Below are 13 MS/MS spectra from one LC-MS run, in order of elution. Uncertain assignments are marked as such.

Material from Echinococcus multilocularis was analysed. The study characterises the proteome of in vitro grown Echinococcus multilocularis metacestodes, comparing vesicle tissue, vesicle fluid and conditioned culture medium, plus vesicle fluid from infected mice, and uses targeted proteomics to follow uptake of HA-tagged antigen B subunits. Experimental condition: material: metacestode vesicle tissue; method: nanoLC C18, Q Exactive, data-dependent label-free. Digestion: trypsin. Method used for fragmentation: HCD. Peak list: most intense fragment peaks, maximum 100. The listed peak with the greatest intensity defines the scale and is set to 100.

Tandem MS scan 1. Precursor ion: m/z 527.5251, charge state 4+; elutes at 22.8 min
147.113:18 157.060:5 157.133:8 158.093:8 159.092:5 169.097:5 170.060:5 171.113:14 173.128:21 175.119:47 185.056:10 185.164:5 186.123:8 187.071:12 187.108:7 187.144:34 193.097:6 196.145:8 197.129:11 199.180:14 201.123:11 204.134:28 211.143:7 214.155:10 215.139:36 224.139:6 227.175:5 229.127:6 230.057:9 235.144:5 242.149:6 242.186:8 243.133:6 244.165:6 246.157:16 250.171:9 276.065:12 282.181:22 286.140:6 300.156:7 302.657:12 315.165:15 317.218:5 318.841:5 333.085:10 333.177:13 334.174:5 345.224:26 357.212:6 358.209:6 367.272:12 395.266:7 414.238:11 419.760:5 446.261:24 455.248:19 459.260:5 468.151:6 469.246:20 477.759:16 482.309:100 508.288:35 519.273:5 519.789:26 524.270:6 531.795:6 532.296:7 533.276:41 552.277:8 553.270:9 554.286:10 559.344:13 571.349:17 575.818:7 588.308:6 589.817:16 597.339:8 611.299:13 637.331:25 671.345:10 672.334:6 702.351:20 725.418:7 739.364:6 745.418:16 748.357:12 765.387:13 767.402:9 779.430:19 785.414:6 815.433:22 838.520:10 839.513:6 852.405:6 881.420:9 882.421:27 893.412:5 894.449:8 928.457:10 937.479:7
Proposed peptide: RKEIESGHQIYQEYVAR as its M+1 isotope
ID confidence: almost certain, 99%
Modifications: none
Molecular formula: C92H144N28O29
Bond coverage: 9 of 16
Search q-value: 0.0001
Measured neutral mass: 2106.071 Da (M+1 peak)
Order not fixed by the main ion series: R1-H8
Peaks accounted for:
158.09,y1-NH3
175.12,y1
229.13,y2-NH3
246.16,y2
334.17,YVA internal
345.22,y3
469.25,b8^2
508.29,y4
524.27,b9-H2O^2
533.28,b9^2
589.82,b10^2
637.33,y5
671.35,b11^2
748.36,y6-NH3
765.39,y6
881.42,b14^2
928.46,y7
937.48,b8

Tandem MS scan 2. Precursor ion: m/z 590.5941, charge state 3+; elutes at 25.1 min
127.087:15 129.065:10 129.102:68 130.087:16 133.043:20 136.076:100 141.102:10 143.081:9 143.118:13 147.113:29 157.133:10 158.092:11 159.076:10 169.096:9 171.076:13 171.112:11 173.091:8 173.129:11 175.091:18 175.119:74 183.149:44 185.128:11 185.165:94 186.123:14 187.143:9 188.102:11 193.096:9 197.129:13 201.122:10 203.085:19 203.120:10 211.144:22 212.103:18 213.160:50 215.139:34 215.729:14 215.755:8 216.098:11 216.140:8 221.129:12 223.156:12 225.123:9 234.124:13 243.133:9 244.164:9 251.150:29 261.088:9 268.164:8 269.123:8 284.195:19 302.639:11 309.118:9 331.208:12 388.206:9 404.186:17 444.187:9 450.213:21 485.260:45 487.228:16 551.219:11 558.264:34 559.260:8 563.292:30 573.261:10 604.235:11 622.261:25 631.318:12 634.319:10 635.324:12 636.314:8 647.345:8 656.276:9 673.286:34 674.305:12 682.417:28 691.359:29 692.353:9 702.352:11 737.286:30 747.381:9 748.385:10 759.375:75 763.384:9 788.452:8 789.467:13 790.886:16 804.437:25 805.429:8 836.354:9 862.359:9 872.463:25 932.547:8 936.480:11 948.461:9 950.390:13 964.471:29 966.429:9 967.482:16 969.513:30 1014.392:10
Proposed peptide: VLAMEPNGGYDAM[Oxidation]NDR as its M+1 isotope
ID confidence: almost certain, 98%
Modifications: oxidation on M13
Molecular formula: C72H113N21O27S2
Bond coverage: 8 of 15
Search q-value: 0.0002
Measured neutral mass: 1768.760 Da (M+1 peak)
Order not fixed by the main ion series: V1-L2, M4-N7, G8-Y10, N14-D15
Peaks accounted for:
136.08,imm Y
158.09,y1-NH3
175.12,y1
185.17,a2
213.16,b2
269.12,PNG internal
284.20,b3
404.19,y3
487.23,y4-CH4SO
551.22,y4
558.26,y5-CH4SO
604.24,y11-H2O^2
622.26,y5
673.29,y6-CH4SO
737.29,y6
836.35,y7-CH4SO
950.39,y9-CH4SO
1014.39,y9

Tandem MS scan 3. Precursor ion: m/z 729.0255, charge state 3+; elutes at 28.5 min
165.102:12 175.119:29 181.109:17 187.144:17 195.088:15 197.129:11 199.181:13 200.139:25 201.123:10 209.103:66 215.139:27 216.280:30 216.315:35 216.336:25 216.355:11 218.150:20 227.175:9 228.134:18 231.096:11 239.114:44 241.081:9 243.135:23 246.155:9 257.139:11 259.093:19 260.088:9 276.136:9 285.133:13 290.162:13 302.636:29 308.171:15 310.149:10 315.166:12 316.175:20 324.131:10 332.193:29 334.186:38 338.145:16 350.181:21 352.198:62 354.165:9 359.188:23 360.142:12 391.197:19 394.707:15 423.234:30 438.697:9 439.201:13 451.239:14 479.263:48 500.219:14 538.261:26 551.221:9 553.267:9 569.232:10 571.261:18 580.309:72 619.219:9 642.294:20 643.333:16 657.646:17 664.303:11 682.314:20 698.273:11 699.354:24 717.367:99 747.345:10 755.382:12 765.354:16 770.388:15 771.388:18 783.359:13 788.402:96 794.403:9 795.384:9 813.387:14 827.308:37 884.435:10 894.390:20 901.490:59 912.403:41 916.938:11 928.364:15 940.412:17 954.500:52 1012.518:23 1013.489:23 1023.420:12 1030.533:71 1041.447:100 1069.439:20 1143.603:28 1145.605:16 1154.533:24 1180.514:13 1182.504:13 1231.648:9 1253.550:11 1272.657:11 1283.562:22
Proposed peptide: LTHADGSTEEIELAHTFNAK as its M+1 isotope
ID confidence: almost certain, 99%
Modifications: none
Molecular formula: C94H146N26O34
Bond coverage: 17 of 19
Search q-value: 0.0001
Measured neutral mass: 2184.055 Da (M+1 peak)
Order not fixed by the main ion series: L1-T2, A19-K20
Peaks accounted for:
181.11,HA-CO internal
187.14,a2
197.13,b2-H2O
200.14,y2-H2O
201.12,y2-NH3
209.10,HA internal
215.14,b2
218.15,y2
231.10,TE internal
239.11,TH internal
241.08,EE-H2O internal
243.14,EI internal
259.09,EE internal
260.09,DGS internal
310.15,THA internal
315.17,y3-NH3
324.13,HAD internal
332.19,y3
334.19,b3-H2O
350.18,y6-H2O^2
352.20,b3
359.19,y6^2
360.14,TEE internal
394.71,y7^2
423.23,b4
479.26,y4
538.26,b5
580.31,y5
642.29,b12^2
664.30,b7-H2O
682.31,b7
699.35,y6-H2O
717.37,y6
765.35,b8-H2O
770.39,y7-H2O
771.39,y7-H2O isotope
783.36,b8
788.40,y7
795.38,y14^2
894.39,b9-H2O
901.49,y8
912.40,b9
916.94,y17^2
1012.52,y9-H2O
1030.53,y9
1041.45,b10
1143.60,y10
1154.53,b11
1272.66,y11
1283.56,b12

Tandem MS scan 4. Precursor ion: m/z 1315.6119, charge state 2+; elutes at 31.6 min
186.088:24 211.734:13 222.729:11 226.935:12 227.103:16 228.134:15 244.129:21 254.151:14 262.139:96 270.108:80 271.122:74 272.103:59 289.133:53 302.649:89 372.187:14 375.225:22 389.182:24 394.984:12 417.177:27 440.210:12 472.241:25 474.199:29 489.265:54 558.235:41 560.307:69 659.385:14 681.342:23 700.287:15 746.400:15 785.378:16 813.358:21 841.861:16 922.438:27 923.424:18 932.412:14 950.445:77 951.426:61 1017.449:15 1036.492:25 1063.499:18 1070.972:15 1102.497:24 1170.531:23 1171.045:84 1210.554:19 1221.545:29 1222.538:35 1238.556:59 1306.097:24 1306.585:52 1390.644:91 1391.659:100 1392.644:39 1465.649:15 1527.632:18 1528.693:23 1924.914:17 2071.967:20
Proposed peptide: C[Carbamidomethyl]KPGDFGPELHPETGMESVANIDK as its M+2 isotope
ID confidence: highly likely, 90%
Modifications: carbamidomethylation on C1
Molecular formula: C112H174N30O39S2
Bond coverage: 10 of 23
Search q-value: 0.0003
Measured neutral mass: 2629.209 Da (M+2 peak)
Order not fixed by the main ion series: C1-K2, P3-D5, F6-H11, P12-T14, G15-E17, D23-K24
Peaks accounted for:
186.09,AN internal
227.10,PE internal
228.13,NI internal
244.13,y2-H2O
262.14,y2
270.11,PGD internal
271.12,b2-H2O
272.10,b2-NH3
289.13,b2
372.19,SVAN internal
375.23,y3
417.18,PGDF internal
472.24,y4-NH3
474.20,PGDFG internal
489.27,y4
558.24,b5
560.31,y5
659.39,y6
746.40,y7
1063.50,y10
1170.53,y22^2
1221.55,b11-NH3
1238.56,b11
1306.10,precursor-NH3^2
1390.64,y13
1391.66,y13 isotope

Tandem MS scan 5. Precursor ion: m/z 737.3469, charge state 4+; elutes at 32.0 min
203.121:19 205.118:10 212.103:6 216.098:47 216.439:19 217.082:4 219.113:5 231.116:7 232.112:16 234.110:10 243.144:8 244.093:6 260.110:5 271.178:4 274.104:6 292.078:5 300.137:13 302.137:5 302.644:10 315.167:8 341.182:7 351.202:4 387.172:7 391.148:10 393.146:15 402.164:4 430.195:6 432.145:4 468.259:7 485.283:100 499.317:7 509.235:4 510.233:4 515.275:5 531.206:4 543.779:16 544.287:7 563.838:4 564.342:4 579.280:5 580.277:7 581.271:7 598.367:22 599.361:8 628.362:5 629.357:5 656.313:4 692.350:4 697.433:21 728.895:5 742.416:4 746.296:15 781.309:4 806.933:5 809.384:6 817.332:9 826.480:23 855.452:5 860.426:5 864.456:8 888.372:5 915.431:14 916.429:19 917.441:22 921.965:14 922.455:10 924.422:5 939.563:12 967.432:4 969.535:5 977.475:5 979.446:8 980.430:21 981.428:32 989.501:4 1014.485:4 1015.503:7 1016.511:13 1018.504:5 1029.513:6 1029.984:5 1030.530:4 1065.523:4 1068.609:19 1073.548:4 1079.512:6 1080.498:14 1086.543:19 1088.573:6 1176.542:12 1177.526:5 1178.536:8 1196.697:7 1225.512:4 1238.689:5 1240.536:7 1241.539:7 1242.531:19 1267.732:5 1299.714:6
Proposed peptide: SQVN[Deamidated]GSGDAASQDDESEAKELEVIPNVR as its M+1 isotope
ID confidence: highly likely, 90%
Modifications: deamidation on N4
Molecular formula: C119H193N35O52
Bond coverage: 18 of 27
Measured neutral mass: 2945.358 Da (M+1 peak)
Order not fixed by the main ion series: S1-Q2, G5-D8, S11-Q12, S16-E17, P25-R28
Peaks accounted for:
216.10,b2
243.14,y4^2
244.09,GDA internal
315.17,b3
402.16,ASQD internal
430.20,b4
468.26,y4-NH3
485.28,y4
598.37,y5
697.43,y6
742.42,y13^2
746.30,b8
806.93,y14^2
817.33,b9
826.48,y7
855.45,y15-H2O^2
864.46,y15^2
888.37,b10
921.97,y16^2
939.56,y8
977.48,y17-NH3^2
1029.51,y18^2
1068.61,y9
1196.70,y10
1267.73,y11

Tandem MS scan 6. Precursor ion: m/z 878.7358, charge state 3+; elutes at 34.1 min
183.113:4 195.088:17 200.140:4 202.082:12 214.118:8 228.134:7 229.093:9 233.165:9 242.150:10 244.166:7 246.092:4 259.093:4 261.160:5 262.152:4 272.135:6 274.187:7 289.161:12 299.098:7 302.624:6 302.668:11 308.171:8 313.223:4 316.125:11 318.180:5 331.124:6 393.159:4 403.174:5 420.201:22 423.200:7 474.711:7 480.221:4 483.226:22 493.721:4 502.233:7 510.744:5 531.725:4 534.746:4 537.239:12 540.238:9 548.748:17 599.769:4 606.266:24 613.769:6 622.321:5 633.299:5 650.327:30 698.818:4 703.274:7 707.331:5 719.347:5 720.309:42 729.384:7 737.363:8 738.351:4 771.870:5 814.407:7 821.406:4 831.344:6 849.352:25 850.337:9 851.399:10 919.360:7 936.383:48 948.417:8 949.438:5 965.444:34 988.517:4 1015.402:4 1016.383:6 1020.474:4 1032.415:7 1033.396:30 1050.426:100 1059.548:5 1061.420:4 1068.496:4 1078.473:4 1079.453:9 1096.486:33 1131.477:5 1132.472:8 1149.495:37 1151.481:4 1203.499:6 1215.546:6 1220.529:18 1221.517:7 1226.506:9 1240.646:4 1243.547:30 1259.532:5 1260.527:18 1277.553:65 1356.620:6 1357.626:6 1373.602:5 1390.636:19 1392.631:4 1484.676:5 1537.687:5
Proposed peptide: GHLDNISNNMFIGAVNSENGEMNR as its M+1 isotope
ID confidence: almost certain, 99%
Modifications: none
Molecular formula: C107H169N35O39S2
Bond coverage: 20 of 23
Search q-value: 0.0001
Measured neutral mass: 2633.186 Da (M+1 peak)
Order not fixed by the main ion series: G1-H2, G20-E21, N23-R24
Peaks accounted for:
195.09,b2
200.14,NI-CO internal
202.08,SN internal
214.12,VN internal
228.13,NI internal
229.09,NN internal
233.17,FI-CO internal
242.15,IGA internal
246.09,NM internal
261.16,FI internal
272.14,y2-NH3
289.16,y2
308.17,b3
316.13,SNN internal
318.18,FIG internal
331.12,NSE internal
393.16,NMF internal
403.17,y3-NH3
420.20,y3
423.20,b4
474.71,b9-NH3^2
480.22,HLDN internal
483.23,b9^2
537.24,b5
540.24,b10-NH3^2
548.75,b10^2
606.27,y5
613.77,b11-NH3^2
633.30,b6-NH3
650.33,b6
698.82,b13-NH3^2
703.27,y6-NH3
707.33,b13^2
719.35,b7-H2O
720.31,y6
737.36,b7
831.34,y7-H2O
849.35,y7
851.40,b8
919.36,y8-NH3
936.38,y8
948.42,b9-NH3
965.44,b9
1032.42,y9-H2O
1033.40,y9-NH3
1050.43,y9
1078.47,b10-H2O
1079.45,b10-NH3
1096.49,b10
1131.48,y10-H2O
1132.47,y10-NH3
1149.50,y10
1203.50,y11-NH3
1220.53,y11
1221.52,b23-NH3^2
1243.55,b11
1259.53,y12-H2O
1260.53,y12-NH3
1277.55,y12
1356.62,b12
1357.63,b12 isotope
1373.60,y13-NH3
1390.64,y13
1484.68,b14
1537.69,y14

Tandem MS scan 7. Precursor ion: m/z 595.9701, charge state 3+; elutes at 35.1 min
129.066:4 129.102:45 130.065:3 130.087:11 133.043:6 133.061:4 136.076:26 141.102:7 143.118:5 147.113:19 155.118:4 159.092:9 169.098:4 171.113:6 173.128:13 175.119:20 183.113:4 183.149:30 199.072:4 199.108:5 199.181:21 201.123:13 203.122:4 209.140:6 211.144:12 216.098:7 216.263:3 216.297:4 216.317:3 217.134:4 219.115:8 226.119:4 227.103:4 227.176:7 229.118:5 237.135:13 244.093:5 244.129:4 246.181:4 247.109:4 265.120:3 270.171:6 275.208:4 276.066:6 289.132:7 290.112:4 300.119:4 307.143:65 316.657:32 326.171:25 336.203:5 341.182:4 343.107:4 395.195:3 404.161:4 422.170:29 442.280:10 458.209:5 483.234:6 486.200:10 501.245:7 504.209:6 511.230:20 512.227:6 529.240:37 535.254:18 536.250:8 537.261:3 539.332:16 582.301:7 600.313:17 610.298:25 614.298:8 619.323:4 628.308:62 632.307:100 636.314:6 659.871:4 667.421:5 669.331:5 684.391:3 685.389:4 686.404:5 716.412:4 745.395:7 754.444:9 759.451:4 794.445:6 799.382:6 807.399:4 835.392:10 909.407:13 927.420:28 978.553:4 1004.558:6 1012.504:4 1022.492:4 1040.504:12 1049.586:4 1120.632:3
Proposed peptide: EYVHVPSDIIPLDC[Carbamidomethyl]K as its M+1 isotope
ID confidence: almost certain, 99%
Modifications: carbamidomethylation on C14
Molecular formula: C80H125N19O25S
Bond coverage: 9 of 14
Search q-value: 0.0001
Measured neutral mass: 1784.888 Da (M+1 peak)
Order not fixed by the main ion series: E1-H4, P6-D8
Peaks accounted for:
129.10,y1-H2O
130.09,y1-NH3
133.04,imm C(cam)
136.08,imm Y
147.11,y1
183.15,IP-CO internal
199.18,II-CO internal
201.12,DI-CO internal
209.14,VH-CO internal
211.14,IP internal
227.18,II internal
229.12,DI internal
237.14,VH internal
276.07,DC[Carbamidomethyl] internal
289.13,y2-H2O
300.12,PSD internal
307.14,y2
316.66,y5^2
326.17,PLD internal
336.20,VHV internal
404.16,y3-H2O
422.17,y3
486.20,PLDC[Carbamidomethyl] internal
501.25,a4
511.23,b4-H2O
529.24,b4
535.25,y4
600.31,a5
610.30,b5-H2O
614.30,y5-H2O
628.31,b5
632.31,y5
745.40,y6
909.41,b8-H2O
927.42,b8
1012.50,a9
1022.49,b9-H2O
1040.50,b9

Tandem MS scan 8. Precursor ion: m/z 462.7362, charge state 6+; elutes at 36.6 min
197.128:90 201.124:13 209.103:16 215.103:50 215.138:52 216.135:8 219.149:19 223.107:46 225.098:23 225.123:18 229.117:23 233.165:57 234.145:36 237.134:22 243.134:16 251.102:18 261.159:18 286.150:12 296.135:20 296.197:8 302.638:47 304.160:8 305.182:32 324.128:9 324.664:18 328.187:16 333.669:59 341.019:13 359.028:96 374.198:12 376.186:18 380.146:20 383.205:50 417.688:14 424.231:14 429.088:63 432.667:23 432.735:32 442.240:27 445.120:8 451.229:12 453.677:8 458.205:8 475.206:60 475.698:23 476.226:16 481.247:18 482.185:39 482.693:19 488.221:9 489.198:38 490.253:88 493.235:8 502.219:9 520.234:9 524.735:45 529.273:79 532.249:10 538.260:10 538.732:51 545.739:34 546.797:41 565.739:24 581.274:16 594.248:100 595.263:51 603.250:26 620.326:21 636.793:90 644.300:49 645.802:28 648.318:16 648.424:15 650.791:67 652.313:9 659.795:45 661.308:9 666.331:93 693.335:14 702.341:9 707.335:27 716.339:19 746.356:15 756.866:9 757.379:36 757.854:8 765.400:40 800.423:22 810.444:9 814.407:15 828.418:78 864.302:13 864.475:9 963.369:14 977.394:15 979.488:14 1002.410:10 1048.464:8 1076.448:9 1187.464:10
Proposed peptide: ELVDEC[Carbamidomethyl]HHQGIIVFLDVVHSHASK as its M+2 isotope
ID confidence: almost certain, 99%
Modifications: carbamidomethylation on C6
Molecular formula: C122H189N35O37S
Bond coverage: 14 of 23
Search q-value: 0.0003
Measured neutral mass: 2770.374 Da (M+2 peak)
Order not fixed by the main ion series: E1-L2, V3-G10, S23-K24
Peaks accounted for:
215.14,a2
216.14,y2-H2O
225.12,b2-H2O
234.15,y2
243.13,b2
296.14,SHA internal
305.18,y3
324.66,y6-H2O^2
328.19,LVD internal
333.67,y6^2
374.20,y7-H2O^2
376.19,FLD internal
383.21,y7^2
424.23,y4-H2O
432.74,y8^2
442.24,y4
451.23,DVVH internal
481.25,y9-H2O^2
490.25,y9^2
529.27,y5
546.80,y10^2
565.74,b9-H2O^2
594.25,b10-H2O^2
603.25,b10^2
620.33,y11^2
648.32,y6-H2O
650.79,b11-H2O^2
659.80,b11^2
666.33,y6
707.34,b12-H2O^2
716.34,b12^2
756.87,b13-H2O^2
765.40,y7
864.48,y8
979.49,y9
1002.41,b8-H2O

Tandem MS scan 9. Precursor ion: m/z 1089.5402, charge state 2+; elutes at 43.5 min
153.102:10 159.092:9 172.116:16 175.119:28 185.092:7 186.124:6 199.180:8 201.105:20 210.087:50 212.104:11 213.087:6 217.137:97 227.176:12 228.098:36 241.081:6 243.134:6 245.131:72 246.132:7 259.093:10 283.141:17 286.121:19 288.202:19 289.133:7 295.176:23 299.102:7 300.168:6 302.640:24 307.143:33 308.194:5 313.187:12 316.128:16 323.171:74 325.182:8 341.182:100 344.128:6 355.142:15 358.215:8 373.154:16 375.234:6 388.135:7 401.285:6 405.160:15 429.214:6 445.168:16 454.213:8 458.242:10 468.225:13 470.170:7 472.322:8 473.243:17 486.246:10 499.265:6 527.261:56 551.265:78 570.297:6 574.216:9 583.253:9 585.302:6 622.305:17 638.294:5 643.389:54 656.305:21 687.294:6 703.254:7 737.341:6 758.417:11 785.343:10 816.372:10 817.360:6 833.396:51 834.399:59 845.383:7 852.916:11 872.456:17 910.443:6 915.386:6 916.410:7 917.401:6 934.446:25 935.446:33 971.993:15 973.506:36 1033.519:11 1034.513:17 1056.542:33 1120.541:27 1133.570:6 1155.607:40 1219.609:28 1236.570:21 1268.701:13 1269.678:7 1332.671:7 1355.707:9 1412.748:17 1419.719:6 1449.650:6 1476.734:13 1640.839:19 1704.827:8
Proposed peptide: MLLDPMGSIVM[Oxidation]TNDGNAILR as its M+1 isotope
ID confidence: almost certain, 99%
Modifications: oxidation on M11
Molecular formula: C91H157N25O30S3
Bond coverage: 17 of 19
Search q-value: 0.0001
Measured neutral mass: 2177.066 Da (M+1 peak)
Order not fixed by the main ion series: M1-L2, G15-N16
Peaks accounted for:
175.12,y1
217.14,a2
245.13,b2
286.12,PMG internal
288.20,y2
344.13,DPM internal
358.22,b3
373.15,PMGS internal
401.29,y3
472.32,y4
473.24,b4
570.30,b5
585.30,PMGSIV internal
643.39,y6
758.42,y7
845.38,b8
852.92,y16^2
872.46,y8
910.44,y17^2
973.51,y9
1056.54,y10-CH4SO
1120.54,y10
1155.61,y11-CH4SO
1219.61,y11
1268.70,y12-CH4SO
1332.67,y12
1412.75,y14-CH4SO
1419.72,y13
1476.73,y14
1640.84,y16-CH4SO
1704.83,y16

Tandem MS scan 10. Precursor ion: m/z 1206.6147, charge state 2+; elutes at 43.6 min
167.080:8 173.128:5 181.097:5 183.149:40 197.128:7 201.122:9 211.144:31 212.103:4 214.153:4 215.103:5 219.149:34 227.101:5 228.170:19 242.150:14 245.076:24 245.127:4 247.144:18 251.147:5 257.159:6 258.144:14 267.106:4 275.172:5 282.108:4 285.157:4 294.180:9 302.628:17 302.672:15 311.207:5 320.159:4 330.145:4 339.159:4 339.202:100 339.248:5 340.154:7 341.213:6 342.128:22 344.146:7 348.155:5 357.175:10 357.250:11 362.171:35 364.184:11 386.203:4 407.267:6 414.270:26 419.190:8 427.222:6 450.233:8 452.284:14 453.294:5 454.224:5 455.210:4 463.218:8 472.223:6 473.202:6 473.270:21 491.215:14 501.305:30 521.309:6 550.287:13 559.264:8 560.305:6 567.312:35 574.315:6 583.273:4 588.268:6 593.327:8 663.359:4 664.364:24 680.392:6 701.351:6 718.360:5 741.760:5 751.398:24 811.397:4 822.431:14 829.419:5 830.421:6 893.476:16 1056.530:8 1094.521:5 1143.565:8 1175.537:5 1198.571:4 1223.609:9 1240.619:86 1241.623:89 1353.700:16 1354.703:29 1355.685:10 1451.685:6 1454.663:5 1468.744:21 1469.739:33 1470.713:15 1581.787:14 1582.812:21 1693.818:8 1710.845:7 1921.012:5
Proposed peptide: FVDEPLQIDLPSYAASYSGPIK as its M+2 isotope
ID confidence: almost certain, 99%
Modifications: none
Molecular formula: C112H168N24O35
Bond coverage: 18 of 21
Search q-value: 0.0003
Measured neutral mass: 2411.215 Da (M+2 peak)
Order not fixed by the main ion series: F1-V2, P20-K22
Peaks accounted for:
219.15,a2
247.14,b2
330.15,PSY-H2O internal
339.20,PLQ internal
342.13,DEP internal
344.15,VDE internal
348.16,PSY internal
357.18,QID internal
357.25,y3
362.17,b3
414.27,y4
419.19,PSYA internal
452.28,PLQI internal
455.21,DEPL internal
463.22,a4
473.20,b4-H2O
491.22,b4
501.31,y5
567.31,PLQID internal
588.27,b5
664.36,y6
701.35,b6
751.40,y7
811.40,b7-H2O
822.43,y8
829.42,b7
830.42,b7 isotope
893.48,y9
1056.53,y10
1143.57,y11
1223.61,y12-NH3
1240.62,y12
1241.62,y12 isotope
1353.70,y13
1354.70,b12
1451.69,y14-NH3
1468.74,y14
1469.74,y14 isotope
1581.79,y15

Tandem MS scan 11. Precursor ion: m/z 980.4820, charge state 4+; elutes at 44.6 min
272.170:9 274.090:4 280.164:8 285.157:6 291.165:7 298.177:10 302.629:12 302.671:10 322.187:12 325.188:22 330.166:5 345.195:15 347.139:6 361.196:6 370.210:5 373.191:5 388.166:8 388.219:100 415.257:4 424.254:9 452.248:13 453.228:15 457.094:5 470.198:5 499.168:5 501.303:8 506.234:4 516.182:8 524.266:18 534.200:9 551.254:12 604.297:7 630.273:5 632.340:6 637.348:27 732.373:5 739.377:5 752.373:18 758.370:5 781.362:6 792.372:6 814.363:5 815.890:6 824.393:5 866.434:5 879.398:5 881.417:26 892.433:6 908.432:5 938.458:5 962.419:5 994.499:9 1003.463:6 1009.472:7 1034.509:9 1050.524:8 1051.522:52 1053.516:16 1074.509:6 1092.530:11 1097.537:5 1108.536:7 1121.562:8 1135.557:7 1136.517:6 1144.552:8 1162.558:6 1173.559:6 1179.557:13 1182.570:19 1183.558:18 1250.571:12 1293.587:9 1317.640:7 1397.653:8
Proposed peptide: SGM[Oxidation]GGQPSPLNYQHIATPTVYAPSGPISTVEMMIPGSK as its M+2 isotope
ID confidence: highly likely, 90%
Modifications: oxidation on M3
Molecular formula: C171H270N44O55S3
Bond coverage: 10 of 37
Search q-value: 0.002
Measured neutral mass: 3917.899 Da (M+2 peak)
Order not fixed by the main ion series: S1-Q6, P7-I15, A16-Y21, A22-I27, T29-V30, E31-M32, G36-K38
Peaks accounted for:
274.09,b3-H2O
280.16,SPL-H2O internal
291.17,y3
298.18,SPL internal
322.19,HIA internal
325.19,PLN internal
330.17,TVE internal
370.21,y4-H2O
373.19,y7-H2O^2
388.22,y4
452.25,PSGPI internal
470.20,b6-CH4SO
501.30,y5
516.18,b6-H2O
534.20,b6
632.34,y6
758.37,y15-H2O^2
792.37,b15^2
892.43,y8
1092.53,y10
1108.54,b21^2
1162.56,y11-NH3
1179.56,y11
1183.56,b23-H2O^2

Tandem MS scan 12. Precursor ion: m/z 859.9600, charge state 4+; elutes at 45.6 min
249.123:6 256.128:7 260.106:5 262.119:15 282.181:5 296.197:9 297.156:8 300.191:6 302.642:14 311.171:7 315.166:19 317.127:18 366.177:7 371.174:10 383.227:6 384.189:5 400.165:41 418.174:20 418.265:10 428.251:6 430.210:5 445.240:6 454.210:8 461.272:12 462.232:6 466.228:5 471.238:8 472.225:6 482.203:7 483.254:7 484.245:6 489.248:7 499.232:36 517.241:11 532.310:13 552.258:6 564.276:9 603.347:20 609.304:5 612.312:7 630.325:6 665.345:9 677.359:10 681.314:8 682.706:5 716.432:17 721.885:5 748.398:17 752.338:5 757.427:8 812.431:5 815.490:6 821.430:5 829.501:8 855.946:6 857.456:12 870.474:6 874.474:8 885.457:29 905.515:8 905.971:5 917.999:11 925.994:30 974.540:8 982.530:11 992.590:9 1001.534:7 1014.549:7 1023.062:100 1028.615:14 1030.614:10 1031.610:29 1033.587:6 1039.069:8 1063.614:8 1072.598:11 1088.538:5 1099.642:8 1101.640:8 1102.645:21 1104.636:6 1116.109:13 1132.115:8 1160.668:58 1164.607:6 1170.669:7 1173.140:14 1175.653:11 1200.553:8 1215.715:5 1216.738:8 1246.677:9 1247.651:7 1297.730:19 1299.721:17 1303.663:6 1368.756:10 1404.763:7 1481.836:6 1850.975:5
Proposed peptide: GMQTVISLNFNSVPLSHELAHPAYLIAAGSVAK as its M+1 isotope
ID confidence: almost certain, 98%
Modifications: none
Molecular formula: C155H247N41O45S
Bond coverage: 23 of 32
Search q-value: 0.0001
Measured neutral mass: 3435.811 Da (M+1 peak)
Order not fixed by the main ion series: G1-Q3, S7-N9, H17-E18, G29-K33
Peaks accounted for:
260.11,MQ internal
262.12,NF internal
297.16,SLN-H2O internal
300.19,y3-NH3
315.17,SLN internal
317.13,b3
400.17,b4-H2O
418.17,b4
428.25,ISLN internal
461.27,y5
462.23,SLNF internal
489.25,a5
499.23,b5-H2O
517.24,b5
532.31,y6
564.28,PLSHE internal
603.35,y7
612.31,b6-H2O
630.33,b6
677.36,PLSHEL internal
716.43,y8
812.43,b8-H2O
829.50,y9
874.47,y17^2
918.00,y18^2
974.54,y19^2
992.59,y10
1014.55,y20-NH3^2
1023.06,y20^2
1063.61,y11
1072.60,y21^2
1116.11,y22^2
1160.67,y12
1164.61,y23-NH3^2
1173.14,y23^2
1246.68,y24^2
1297.73,y13
1368.76,y14
1481.84,y15

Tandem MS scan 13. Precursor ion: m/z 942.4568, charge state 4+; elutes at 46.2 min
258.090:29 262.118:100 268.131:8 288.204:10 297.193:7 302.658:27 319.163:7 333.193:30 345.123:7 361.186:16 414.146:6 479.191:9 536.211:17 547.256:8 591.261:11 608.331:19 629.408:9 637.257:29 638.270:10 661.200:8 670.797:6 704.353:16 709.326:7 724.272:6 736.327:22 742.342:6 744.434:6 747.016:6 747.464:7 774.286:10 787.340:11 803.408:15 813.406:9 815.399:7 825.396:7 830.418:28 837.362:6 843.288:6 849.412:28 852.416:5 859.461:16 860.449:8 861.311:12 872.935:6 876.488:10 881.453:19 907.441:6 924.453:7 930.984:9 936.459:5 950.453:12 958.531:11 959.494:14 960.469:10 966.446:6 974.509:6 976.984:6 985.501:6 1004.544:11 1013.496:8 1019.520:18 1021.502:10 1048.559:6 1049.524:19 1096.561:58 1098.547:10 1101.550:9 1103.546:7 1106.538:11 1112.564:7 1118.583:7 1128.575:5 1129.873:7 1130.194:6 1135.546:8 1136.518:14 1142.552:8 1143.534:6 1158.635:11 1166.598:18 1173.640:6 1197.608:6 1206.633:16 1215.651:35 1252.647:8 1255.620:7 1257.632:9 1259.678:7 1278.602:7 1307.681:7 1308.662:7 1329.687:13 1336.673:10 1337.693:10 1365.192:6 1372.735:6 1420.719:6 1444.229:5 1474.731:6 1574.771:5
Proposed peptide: GGFVPC[Carbamidomethyl]SSSSANTTPIHLIYSDHGLFGILVTGC[Carbamidomethyl]DGK as its M+2 isotope
ID confidence: about even, 60%
Alternative assignments: GGFVPC[Carbamidomethyl]SSSSAN[Deamidated]TTPIHLIYSDHGLFGILVTGC[Carbamidomethyl]DGK as its M+1 isotope - less likely, 30%
Deamidation and a 13C precursor both add about 1 Da.
Measured neutral mass: 3765.798 Da (M+2 peak)
Peaks accounted for for the leading candidate:
262.12,b3
319.16,y3
333.19,a4
345.12,PC[Carbamidomethyl]S internal
361.19,b4
479.19,y4
536.21,y5
637.26,y6
736.33,y7
849.41,y8
907.44,b18^2
1019.52,y10
1101.55,y20^2
1135.55,y32^3
1166.60,y11
1197.61,y22-H2O^2
1206.63,y22^2
1307.68,y24^2
1336.67,y13